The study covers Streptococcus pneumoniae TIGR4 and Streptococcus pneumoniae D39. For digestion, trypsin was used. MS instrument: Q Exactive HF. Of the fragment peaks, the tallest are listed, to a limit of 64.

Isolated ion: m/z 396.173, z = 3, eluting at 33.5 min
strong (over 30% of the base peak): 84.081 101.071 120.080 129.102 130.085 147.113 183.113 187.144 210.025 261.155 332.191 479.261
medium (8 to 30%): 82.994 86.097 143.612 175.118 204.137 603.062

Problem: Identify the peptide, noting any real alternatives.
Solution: M(ox)DSDDKFAGGK [0.99]

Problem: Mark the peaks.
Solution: K-NH3 immonium 84.081 | F immonium 120.080 | y1-H2O 129.102 | y1-NH3 130.085 | y1 147.113 | y2 204.137 | y3 261.155 | y4 332.191 | y5 479.261

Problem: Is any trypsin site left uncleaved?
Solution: Cleavage did not occur after K6; the total is 1.